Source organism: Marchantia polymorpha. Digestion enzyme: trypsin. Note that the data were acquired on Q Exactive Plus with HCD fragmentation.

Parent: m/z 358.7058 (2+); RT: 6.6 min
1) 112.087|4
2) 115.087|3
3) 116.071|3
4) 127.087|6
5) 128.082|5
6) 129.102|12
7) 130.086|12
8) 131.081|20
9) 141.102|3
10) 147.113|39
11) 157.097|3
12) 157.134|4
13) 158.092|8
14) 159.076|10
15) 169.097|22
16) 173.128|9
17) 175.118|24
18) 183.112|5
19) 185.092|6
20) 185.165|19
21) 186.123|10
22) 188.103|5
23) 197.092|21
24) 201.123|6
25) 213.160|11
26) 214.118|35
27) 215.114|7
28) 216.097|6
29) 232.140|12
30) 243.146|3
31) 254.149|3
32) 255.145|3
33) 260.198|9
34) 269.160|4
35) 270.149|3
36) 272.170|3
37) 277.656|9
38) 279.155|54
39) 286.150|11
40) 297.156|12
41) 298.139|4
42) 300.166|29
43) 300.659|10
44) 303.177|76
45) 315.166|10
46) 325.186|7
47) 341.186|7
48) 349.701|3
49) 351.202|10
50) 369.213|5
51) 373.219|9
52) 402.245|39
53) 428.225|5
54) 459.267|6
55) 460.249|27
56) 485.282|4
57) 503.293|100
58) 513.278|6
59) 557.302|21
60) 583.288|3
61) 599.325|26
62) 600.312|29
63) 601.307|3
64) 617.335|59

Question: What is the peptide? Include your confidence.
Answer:
  VNTVAGR (confidence 0.99)

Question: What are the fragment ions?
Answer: 503.293 [y5]; 303.177 [y3]; 617.335 [y6]; 402.245 [y4]; 214.118 [b2]; 300.166 [y6-18^2]; 600.312 [y6-17]; 599.325 [y6-18]; 175.118 [y1]; 197.092 [b2-17]; 297.156 [b3-18]; 232.140 [y2]; 286.150 [y3-17]; 300.659 [y6-17^2]; 315.166 [b3]; 186.123 [a2]; 173.128 [TV-28 internal]; 158.092 [y1-17]; 215.114 [y2-17]; 201.123 [TV internal]; 216.097 [NT internal]; 183.112 [TV-18 internal]; 188.103 [NT-28 internal]; 485.282 [y5-18]; 298.139 [b3-17]; 112.087 [R-17 immonium]; 243.146 [y5-18^2]; 349.701 [prec-18^2]

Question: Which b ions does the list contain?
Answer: b2 and b3.

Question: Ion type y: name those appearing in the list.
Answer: y1, y2, y3, y4, y5 and y6.

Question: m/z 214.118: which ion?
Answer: The ion b2 gives the peak at m/z 214.118; it corresponds to the first 2 residues (VN), charge 1+.